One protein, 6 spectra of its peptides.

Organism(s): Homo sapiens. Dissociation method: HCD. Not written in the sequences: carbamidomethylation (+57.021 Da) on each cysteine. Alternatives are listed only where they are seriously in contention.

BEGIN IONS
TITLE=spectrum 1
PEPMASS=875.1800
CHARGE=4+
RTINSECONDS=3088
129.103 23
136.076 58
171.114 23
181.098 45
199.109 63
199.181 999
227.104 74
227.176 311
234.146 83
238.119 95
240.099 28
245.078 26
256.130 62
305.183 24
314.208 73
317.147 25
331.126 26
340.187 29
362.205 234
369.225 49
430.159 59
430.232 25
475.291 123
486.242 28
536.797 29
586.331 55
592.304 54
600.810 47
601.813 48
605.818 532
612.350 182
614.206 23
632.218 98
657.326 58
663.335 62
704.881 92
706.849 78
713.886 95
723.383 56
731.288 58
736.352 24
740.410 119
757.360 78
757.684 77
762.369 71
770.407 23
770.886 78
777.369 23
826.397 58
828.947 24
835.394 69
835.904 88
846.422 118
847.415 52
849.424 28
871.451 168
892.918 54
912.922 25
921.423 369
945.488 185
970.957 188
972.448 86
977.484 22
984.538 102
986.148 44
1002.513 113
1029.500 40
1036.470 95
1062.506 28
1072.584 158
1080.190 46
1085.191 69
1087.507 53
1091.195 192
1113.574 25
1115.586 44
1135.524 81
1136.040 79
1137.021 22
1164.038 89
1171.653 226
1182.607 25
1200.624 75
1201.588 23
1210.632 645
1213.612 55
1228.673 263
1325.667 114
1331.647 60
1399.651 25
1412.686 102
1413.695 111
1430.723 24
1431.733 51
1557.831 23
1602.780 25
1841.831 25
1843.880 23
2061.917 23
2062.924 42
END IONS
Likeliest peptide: LISTQIRMEVGPTMVGDEQSDPELMQHLGASK
How sure: 0.90
Ions assigned: y1-18 = 129.10; internal LG = 171.11; internal PT-18 = 181.10; internal PT = 199.11; a2 = 199.18; internal PE = 227.10; b2 = 227.18; y2 = 234.15; internal GPT-18 = 238.12; internal DE = 245.08; internal GPT = 256.13; y3 = 305.18; b3 = 314.21; internal STQ = 317.15; internal QSD = 331.13; internal PEL = 340.19; y4 = 362.21; internal GDEQ = 430.16; internal ISTQ = 430.23; y5 = 475.29; internal PTMVG = 486.24; b9^2 = 536.80; b10^2 = 586.33; y11^2 = 605.82; y6 = 612.35; y12^2 = 663.34; b13-18^2 = 704.88; y13^2 = 706.85; b13^2 = 713.89; y7-17 = 723.38; internal PELMQH = 736.35; y7 = 740.41; y21^3 = 757.36; y14-17^2 = 762.37; b14-18^2 = 770.41; y14^2 = 770.89; y15-18^2 = 826.40; b15^2 = 828.95; y15^2 = 835.39; y8 = 871.45; y16^2 = 892.92; y17-17^2 = 912.92; y17^2 = 921.42; y18^2 = 970.96; y9 = 984.54; y19^2 = 1036.47; b9 = 1072.58; y30^3 = 1091.20; y10 = 1113.57; y21^2 = 1135.52; b21-17^2 = 1136.04; y22^2 = 1164.04; b10 = 1171.65; y11 = 1210.63; b11 = 1228.67; y12 = 1325.67; y13 = 1412.69; y13 iso1 = 1413.70; b14 = 1557.83; y17 = 1841.83

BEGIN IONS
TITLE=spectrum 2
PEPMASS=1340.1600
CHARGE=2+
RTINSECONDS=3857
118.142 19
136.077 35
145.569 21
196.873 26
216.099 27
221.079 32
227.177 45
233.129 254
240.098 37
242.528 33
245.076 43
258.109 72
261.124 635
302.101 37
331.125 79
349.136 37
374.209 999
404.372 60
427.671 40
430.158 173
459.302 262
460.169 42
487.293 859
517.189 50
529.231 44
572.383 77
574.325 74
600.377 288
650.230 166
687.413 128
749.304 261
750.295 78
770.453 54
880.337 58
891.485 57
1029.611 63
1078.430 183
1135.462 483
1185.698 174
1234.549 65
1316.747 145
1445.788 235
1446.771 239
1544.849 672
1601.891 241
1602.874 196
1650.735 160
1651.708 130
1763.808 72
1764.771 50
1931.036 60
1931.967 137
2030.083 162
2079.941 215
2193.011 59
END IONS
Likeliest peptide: PYLLISTQIRMEVGPTMVGDEQSD
How sure: 0.99
Ions assigned: Imm-Y = 136.08; internal QS = 216.10; y2 = 221.08; internal LL = 227.18; a2 = 233.13; internal EQ-18 = 240.10; internal DE = 245.08; internal EQ = 258.11; b2 = 261.12; internal GDE = 302.10; y3-18 = 331.13; y3 = 349.14; b3 = 374.21; internal GDEQ = 430.16; a4 = 459.30; y4-18 = 460.17; b4 = 487.29; a5 = 572.38; b5 = 600.38; y6 = 650.23; b6 = 687.41; y7 = 749.30; b7-18 = 770.45; y8 = 880.34; b16-18^2 = 891.49; b9 = 1029.61; y10 = 1078.43; y11 = 1135.46; b10 = 1185.70; y12 = 1234.55; b11 = 1316.75; b12 = 1445.79; b13 = 1544.85; b14 = 1601.89; y15 = 1650.74; y16 = 1763.81; b17 = 1931.04; b18 = 2030.08; y19 = 2079.94; y20 = 2193.01

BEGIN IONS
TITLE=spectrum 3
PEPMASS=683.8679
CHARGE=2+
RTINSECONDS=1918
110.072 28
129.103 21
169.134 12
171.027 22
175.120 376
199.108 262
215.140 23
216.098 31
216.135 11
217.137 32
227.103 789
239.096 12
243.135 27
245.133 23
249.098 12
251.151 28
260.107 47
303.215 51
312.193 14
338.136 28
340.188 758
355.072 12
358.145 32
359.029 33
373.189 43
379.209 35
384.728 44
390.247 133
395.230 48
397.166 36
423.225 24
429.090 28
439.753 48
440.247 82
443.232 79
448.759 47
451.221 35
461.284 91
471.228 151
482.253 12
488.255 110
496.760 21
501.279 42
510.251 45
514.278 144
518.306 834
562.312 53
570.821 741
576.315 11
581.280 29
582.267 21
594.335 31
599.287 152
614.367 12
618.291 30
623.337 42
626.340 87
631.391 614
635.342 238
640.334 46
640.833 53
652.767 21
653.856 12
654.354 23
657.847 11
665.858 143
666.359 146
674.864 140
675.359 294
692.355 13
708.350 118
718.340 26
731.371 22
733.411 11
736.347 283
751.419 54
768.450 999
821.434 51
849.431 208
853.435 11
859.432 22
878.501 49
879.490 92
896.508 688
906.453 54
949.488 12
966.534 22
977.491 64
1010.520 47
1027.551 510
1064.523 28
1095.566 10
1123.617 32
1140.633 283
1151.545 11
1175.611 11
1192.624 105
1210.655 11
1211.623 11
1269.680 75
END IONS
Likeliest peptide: PELMQHLGASKR
How sure: 0.99
Ions assigned: Imm-H = 110.07; y1 = 175.12; a2 = 199.11; internal EL-28 = 215.14; internal GAS = 216.10; internal SK = 216.14; internal LM-28 = 217.14; b2 = 227.10; internal EL = 243.14; internal LM = 245.13; internal HL = 251.15; internal MQ = 260.11; y2 = 303.22; a3 = 312.19; b3 = 340.19; internal LMQ = 373.19; internal QHL = 379.21; y7^2 = 384.73; y3 = 390.25; internal MQH = 397.17; y8-18^2 = 439.75; y8-17^2 = 440.25; a4 = 443.23; y8^2 = 448.76; y4 = 461.28; b4 = 471.23; y5-17 = 501.28; internal LMQH = 510.25; y9^2 = 514.28; y5 = 518.31; y10-17^2 = 562.31; y10^2 = 570.82; b5-18 = 581.28; b5 = 599.29; y6-17 = 614.37; y11-18^2 = 626.34; y6 = 631.39; y11^2 = 635.34; p-18^2 = 674.86; p-17^2 = 675.36; a6 = 708.35; b6-18 = 718.34; b6 = 736.35; y7-17 = 751.42; y7 = 768.45; a7 = 821.43; b7 = 849.43; y8-18 = 878.50; y8-17 = 879.49; y8 = 896.51; b8 = 906.45; b9 = 977.49; y9-17 = 1010.52; y9 = 1027.55; b10 = 1064.52; y10-17 = 1123.62; y10 = 1140.63; b11 = 1192.62; y11 = 1269.68

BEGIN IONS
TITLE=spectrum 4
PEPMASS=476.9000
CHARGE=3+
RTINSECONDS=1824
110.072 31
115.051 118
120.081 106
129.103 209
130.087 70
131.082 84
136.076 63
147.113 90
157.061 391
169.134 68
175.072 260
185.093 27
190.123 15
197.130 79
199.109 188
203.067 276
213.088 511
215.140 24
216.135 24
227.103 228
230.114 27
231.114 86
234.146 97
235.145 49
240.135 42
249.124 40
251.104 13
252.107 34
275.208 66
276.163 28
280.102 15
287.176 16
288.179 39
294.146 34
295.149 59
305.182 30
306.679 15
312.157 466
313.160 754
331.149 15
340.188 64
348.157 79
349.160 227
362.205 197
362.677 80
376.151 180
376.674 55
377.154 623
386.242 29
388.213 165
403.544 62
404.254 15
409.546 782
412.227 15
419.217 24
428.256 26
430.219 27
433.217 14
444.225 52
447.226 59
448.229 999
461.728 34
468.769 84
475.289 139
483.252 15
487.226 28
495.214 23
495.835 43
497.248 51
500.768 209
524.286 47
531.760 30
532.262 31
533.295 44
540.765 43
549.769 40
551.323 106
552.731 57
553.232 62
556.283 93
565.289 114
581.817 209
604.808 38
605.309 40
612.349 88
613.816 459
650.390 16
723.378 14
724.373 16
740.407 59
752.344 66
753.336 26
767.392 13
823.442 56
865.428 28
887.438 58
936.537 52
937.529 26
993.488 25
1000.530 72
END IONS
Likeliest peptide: SDPELM(ox)QHLGASK
How sure: 0.99
Ions assigned: Imm-H = 110.07; y1-18 = 129.10; y1-17 = 130.09; y1 = 147.11; a2 = 175.07; b2 = 203.07; y2-18 = 216.14; y2 = 234.15; y3-18 = 287.18; y3 = 305.18; y6^2 = 306.68; internal PEL = 340.19; y4 = 362.21; y11^3 = 409.55; y8-64^2 = 412.23; y8^2 = 444.23; y9-64^2 = 468.77; y5 = 475.29; internal PELM(ox) = 487.23; y9^2 = 500.77; y10-18^2 = 556.28; y10^2 = 565.29; y11-64^2 = 581.82; y11-18^2 = 604.81; y11-17^2 = 605.31; y6 = 612.35; y11^2 = 613.82; y7-17 = 723.38; y7 = 740.41; internal PELM(ox)QH = 752.34; y8-64 = 823.44; y8 = 887.44; y9 = 1000.53

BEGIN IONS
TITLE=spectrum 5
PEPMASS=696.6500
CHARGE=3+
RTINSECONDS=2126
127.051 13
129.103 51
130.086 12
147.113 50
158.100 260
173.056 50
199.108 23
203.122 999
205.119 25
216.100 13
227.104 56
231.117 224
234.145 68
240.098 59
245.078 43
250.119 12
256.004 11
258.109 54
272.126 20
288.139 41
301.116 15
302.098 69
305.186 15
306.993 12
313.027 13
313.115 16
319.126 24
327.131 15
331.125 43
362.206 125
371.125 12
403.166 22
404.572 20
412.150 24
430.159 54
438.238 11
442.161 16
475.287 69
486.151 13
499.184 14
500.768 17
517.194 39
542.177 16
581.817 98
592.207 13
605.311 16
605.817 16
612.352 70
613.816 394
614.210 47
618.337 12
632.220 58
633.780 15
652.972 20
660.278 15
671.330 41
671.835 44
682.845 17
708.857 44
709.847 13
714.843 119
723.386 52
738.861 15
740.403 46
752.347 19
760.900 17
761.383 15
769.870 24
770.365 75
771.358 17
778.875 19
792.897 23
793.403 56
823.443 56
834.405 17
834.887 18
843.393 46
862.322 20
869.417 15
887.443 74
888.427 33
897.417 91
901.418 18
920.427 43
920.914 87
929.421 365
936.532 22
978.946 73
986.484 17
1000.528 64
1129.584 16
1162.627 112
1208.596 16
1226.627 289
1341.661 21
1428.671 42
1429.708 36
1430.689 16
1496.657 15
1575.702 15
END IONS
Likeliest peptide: MVGDEQSDPELM(ox)QHLGASK
How sure: 0.99
Ions assigned: y1-18 = 129.10; y1-17 = 130.09; y1 = 147.11; internal GD = 173.06; internal PE-28 = 199.11; a2 = 203.12; internal QS = 216.10; internal PE = 227.10; b2 = 231.12; y2 = 234.15; internal EQ-18 = 240.10; internal DE = 245.08; internal EQ = 258.11; internal VGD = 272.13; b3 = 288.14; internal GDE = 302.10; y3 = 305.19; internal QSD-18 = 313.12; internal QSD = 331.13; y4 = 362.21; b4 = 403.17; internal GDEQ = 430.16; y5 = 475.29; y9^2 = 500.77; y11-64^2 = 581.82; y11-17^2 = 605.31; y11-17^2 iso1 = 605.82; y6 = 612.35; y11^2 = 613.82; y18^3 = 652.97; b6 = 660.28; y12^2 = 671.33; y12^2 iso1 = 671.84; y13-64^2 = 682.85; y13^2 = 714.84; y7-17 = 723.39; y7 = 740.40; internal PELM(ox)QH = 752.35; y14-18^2 = 769.87; y14-17^2 = 770.37; y14^2 = 778.88; y8-64 = 823.44; y15-18^2 = 834.41; y15-17^2 = 834.89; y15^2 = 843.39; b8 = 862.32; y8 = 887.44; y17-64^2 = 897.42; y17-18^2 = 920.43; y17-17^2 = 920.91; y17^2 = 929.42; y9-64 = 936.53; y18^2 = 978.95; y9 = 1000.53; y10 = 1129.58; y11-64 = 1162.63; y11-18 = 1208.60; y11 = 1226.63; y12 = 1341.66; y13 = 1428.67

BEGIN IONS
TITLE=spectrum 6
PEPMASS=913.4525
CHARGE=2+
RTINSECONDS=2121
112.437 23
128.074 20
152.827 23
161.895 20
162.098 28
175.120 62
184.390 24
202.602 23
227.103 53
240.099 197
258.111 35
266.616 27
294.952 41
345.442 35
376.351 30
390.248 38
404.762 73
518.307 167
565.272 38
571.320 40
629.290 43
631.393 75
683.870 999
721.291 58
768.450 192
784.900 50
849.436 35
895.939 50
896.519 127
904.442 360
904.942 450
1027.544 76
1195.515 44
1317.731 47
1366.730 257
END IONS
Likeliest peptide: EQSDPELMQHLGASKR
How sure: 0.99
Ions assigned: y1 = 175.12; internal PE = 227.10; b2-18 = 240.10; b2 = 258.11; y3 = 390.25; y5 = 518.31; y6 = 631.39; y12^2 = 683.87; y7 = 768.45; y14^2 = 784.90; y8 = 896.52; p-18^2 = 904.44; p-17^2 = 904.94; y9 = 1027.54; b10 = 1195.52; y12 = 1366.73

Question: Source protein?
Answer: GTP cyclohydrolase 1 feedback regulatory protein (GCHFR, P30047).

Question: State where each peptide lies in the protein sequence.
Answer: PYLLISTQIRMEVGPTMVGDEQSD (2-25), LISTQIRMEVGPTMVGDEQSDPELMQHLGASK (5-36), MVGDEQSDPELMQHLGASK (18-36), EQSDPELMQHLGASKR (22-37), SDPELMQHLGASK (24-36), PELMQHLGASKR (26-37).

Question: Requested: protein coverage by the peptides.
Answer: Coverage by residue: 36 of 84 (43%).